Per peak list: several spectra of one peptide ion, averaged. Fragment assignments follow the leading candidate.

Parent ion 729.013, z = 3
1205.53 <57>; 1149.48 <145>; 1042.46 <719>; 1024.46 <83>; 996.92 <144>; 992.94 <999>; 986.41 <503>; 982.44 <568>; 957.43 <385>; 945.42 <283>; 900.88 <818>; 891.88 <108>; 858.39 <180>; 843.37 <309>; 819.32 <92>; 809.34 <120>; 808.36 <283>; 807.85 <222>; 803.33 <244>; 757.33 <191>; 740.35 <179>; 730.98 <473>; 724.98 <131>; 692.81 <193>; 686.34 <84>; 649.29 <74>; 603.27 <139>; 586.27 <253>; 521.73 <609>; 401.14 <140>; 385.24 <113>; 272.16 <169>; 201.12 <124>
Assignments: {"y8": 982.44, "y11^2 +SEV": 649.29, "y12^2 +S": 692.81, "y13^2 +E": 757.33, "y14^2 +T": 807.85, "y15^2 +A": 843.37, "y16^2 +D": 900.88, "y17^2 +I": 957.43, "y18^2 +A": 992.94, "b2 +TV": 201.12, "b3 +A": 272.16, "b4 +I": 385.24, "y16-18^2": 891.88, "y14^2 13C": 808.36}
ID: TVAIDATESSEVPHEQQTDK, almost certain
Calculated mass: 2184.0182 Da
Order not fixed by the main ion series: T1-V2, S10-V12, P13-K20

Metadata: Derived from Zea mays. Fragment ions were generated by CID.